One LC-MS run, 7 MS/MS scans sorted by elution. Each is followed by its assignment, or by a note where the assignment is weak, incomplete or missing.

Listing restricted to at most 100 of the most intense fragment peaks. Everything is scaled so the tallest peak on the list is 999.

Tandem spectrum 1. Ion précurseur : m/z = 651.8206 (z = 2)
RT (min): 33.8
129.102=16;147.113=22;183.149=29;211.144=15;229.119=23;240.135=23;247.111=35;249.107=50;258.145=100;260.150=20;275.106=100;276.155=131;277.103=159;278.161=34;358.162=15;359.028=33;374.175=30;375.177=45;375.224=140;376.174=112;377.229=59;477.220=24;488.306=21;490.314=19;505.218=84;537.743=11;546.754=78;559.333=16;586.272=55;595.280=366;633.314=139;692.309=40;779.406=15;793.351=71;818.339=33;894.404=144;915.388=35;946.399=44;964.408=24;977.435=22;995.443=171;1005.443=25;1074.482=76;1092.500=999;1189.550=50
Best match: LPPTTTC(cam)QQQ(deam)K
Match probability: 0.85
Runners-up: LPPTTTC(cam)Q(deam)QQK (0.05); LPPTTTC(cam)QQ(deam)QK (0.05)
Modified residues: carbamidomethylation on C7 and deamidation on Q10
Error: -1.5 ppm
Matched intensity: 64%
Protein: Complement factor B (CFB, P00751)
Precursor neutral mass: 1301.627 Da
Fragment assignments for the first candidate: 147.113 y1, 276.155 y2, 692.309 y5, 793.351 y6, 894.404 y7, 995.443 y8, 1092.500 y9, 546.754 y9^2+, 1189.550 y10, 595.280 y10^2+, 211.144 b2, 129.102 y1-H2O, 258.145 y2-H2O, 977.435 y8-H2O, 1074.482 y9-H2O, 537.743 y9-H2O^2+, 586.272 y10-H2O^2+, 183.149 a2

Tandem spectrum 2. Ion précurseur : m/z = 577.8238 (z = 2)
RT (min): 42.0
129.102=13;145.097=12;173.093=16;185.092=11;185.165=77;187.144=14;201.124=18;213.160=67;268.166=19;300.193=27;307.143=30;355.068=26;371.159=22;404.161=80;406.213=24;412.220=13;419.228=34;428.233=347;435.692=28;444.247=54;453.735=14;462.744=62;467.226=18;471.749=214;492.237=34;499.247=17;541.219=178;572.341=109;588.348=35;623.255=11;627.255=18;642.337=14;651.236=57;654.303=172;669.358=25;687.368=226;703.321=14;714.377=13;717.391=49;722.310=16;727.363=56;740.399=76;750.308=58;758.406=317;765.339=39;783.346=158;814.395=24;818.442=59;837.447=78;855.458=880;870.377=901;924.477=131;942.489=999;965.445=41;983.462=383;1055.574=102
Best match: VLSPADKTN(-nh3)VK
Match probability: 0.70
Runners-up: none of these (0.30)
Precursor neutral mass: 1153.633 Da
Fragment assignments: 444.247 y4, 572.341 y5, 687.368 y6, 758.406 y7, 855.458 y8, 428.233 y8^2+, 942.489 y9, 471.749 y9^2+, 1055.574 y10, 213.160 b2, 300.193 b3, 129.102 y1-H2O, 669.358 y6-H2O, 740.399 y7-H2O, 837.447 y8-H2O, 419.228 y8-H2O^2+, 924.477 y9-H2O, 462.744 y9-H2O^2+, 185.165 a2, 185.092 int SP, 201.124 int LS, 371.159 int SPAD, 412.220 int PADK

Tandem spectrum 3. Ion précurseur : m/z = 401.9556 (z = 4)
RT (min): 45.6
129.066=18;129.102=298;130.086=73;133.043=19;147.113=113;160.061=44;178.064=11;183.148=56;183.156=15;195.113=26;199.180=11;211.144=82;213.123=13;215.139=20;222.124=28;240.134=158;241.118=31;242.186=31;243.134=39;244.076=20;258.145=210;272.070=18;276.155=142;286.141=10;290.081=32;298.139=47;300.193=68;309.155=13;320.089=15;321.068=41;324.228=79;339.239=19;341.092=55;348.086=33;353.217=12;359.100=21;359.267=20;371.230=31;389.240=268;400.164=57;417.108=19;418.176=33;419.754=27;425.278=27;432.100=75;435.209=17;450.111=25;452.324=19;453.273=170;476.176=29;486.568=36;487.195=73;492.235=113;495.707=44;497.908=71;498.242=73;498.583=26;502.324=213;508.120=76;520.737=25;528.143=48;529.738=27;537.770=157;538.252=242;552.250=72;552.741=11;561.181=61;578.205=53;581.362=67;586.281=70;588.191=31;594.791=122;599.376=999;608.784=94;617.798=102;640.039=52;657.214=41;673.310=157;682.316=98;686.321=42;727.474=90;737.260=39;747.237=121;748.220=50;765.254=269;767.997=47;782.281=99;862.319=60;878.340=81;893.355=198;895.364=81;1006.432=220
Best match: not identified
Precursor neutral mass: 1603.793 Da

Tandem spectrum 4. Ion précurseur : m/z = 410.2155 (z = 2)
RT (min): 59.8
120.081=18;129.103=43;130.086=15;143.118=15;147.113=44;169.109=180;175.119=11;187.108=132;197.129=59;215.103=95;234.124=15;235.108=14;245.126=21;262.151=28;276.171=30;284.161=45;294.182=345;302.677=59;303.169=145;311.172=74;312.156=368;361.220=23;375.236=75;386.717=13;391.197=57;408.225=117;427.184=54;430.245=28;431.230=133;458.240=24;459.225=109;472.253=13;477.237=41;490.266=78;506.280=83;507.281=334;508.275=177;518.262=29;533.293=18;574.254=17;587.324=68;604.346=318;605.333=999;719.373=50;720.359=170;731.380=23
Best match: VDPVN(deam)FK
Match probability: 0.45
Runners-up: none of these (0.55)
Precursor neutral mass: 818.416 Da
Fragment assignments: 147.113 y1, 294.182 y2, 508.275 y4, 605.333 y5, 303.169 y5^2+, 720.359 y6, 215.103 b2, 312.156 b3, 129.103 y1-H2O, 130.086 y1-NH3, 276.171 y2-H2O, 391.197 y3-H2O, 490.266 y4-H2O, 187.108 a2, 284.161 a3, 197.129 int PV, 427.184 int DPVN(deam), 459.225 int PVN(deam)F, 120.081 imm(F)

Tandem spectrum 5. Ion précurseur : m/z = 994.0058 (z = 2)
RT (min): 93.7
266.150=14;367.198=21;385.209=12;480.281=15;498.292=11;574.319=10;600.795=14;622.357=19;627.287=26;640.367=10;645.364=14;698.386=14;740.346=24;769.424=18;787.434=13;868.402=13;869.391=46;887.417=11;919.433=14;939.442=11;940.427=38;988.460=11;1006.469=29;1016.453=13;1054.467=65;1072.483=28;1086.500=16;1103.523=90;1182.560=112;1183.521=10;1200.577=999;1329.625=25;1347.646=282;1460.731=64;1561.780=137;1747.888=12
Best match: AAPSVTLFPPSSEELQ(deam)ANK
Match probability: 0.55
Runners-up: AAPSVTLFPPSSEELQAN(deam)K (0.40)
Precursor neutral mass: 1985.997 Da
Fragment assignments for the first candidate: 574.319 y5, 919.433 y8, 1006.469 y9, 1103.523 y10, 1200.577 y11, 600.795 y11^2+, 1347.646 y12, 1460.731 y13, 1561.780 y14, 1747.888 y16, 640.367 b7, 787.434 b8, 988.460 y9-H2O, 1086.500 y10-NH3, 1182.560 y11-H2O, 1329.625 y12-H2O, 622.357 b7-H2O, 769.424 b8-H2O, 385.209 int PSVT, 498.292 int PSVTL, 645.364 int PSVTLF

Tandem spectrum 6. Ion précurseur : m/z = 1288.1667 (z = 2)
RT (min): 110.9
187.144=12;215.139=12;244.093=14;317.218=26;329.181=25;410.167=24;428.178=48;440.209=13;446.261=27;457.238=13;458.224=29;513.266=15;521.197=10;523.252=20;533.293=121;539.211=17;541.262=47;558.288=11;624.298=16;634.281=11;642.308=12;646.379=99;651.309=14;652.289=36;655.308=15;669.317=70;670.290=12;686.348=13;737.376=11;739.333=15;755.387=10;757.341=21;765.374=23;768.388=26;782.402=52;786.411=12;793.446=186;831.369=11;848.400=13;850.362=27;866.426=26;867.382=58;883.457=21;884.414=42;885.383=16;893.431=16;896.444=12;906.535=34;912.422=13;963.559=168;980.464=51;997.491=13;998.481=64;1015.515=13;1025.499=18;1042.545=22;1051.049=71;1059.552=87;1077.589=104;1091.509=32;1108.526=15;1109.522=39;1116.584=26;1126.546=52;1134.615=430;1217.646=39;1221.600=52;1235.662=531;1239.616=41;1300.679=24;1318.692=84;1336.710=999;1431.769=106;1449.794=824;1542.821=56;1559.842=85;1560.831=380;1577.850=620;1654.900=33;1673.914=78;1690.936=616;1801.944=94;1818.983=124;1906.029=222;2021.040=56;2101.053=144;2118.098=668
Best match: TLNQ(deam)PDSQLQLTTGNGLFLSEGLK
Match probability: 0.95
Runners-up: TLN(deam)QPDSQLQLTTGNGLFLSEGLK (0.05)
Modified residues: deamidation on Q4
Error: +0.4 ppm
Matched intensity: 88%
Protein: Alpha-1-antitrypsin (SERPINA1, P01009)
Precursor neutral mass: 2574.319 Da
Fragment assignments for the first candidate: 317.218 y3, 446.261 y4, 533.293 y5, 646.379 y6, 793.446 y7, 906.535 y8, 963.559 y9, 1077.589 y10, 1134.615 y11, 1235.662 y12, 1336.710 y13, 1449.794 y14, 1577.850 y15, 1690.936 y16, 1818.983 y17, 1906.029 y18, 2021.040 y19, 2118.098 y20, 1059.552 y20^2+, 215.139 b2, 329.181 b3, 458.224 b4, 757.341 b7, 885.383 b8, 998.481 b9, 1126.546 b10, 1239.616 b11, 1217.646 y12-H2O, 1318.692 y13-H2O, 1431.769 y14-H2O, 1559.842 y15-H2O, 1560.831 y15-NH3, 1673.914 y16-NH3, 1051.049 y20-NH3^2+, 440.209 b4-H2O, 652.289 b6-H2O, 739.333 b7-H2O, 867.382 b8-H2O, 980.464 b9-H2O, 1108.526 b10-H2O, 1109.522 b10-NH3, 1221.600 b11-H2O, 187.144 a2, 244.093 int NQ(deam), 428.178 int PDSQ, 457.238 int SQLQ, 541.262 int PDSQL, 669.317 int PDSQLQ

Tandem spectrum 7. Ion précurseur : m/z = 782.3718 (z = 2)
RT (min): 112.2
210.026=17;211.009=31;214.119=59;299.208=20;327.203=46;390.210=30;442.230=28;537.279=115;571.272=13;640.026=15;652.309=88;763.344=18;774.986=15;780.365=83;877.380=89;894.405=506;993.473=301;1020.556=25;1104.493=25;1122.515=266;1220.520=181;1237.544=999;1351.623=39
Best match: (carb)-GLIDEVNQDFTNR
Match probability: 0.90
Modified residues: carbamylation on the N-terminus
Error: -2.2 ppm
Matched intensity: 94%
Protein: Fibrinogen alpha chain (FGA, P02671)
Precursor neutral mass: 1562.729 Da
Fragment assignments: 390.210 y3, 537.279 y4, 652.309 y5, 780.365 y6, 894.405 y7, 993.473 y8, 1122.515 y9, 1237.544 y10, 214.119 b2, 327.203 b3, 442.230 b4, 571.272 b5, 763.344 y6-NH3, 877.380 y7-NH3, 1220.520 y10-NH3, 299.208 a3

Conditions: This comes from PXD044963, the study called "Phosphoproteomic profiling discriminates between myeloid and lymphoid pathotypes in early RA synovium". The sample is from Homo sapiens. Recorded for this sample: material: synovial tissue biopsy; clinical group: rheumatoid arthritis, myeloid pathotype; treatment: none (treatment-naive); extract: total proteome. Digestion: trypsin. Which instrument? Q Exactive.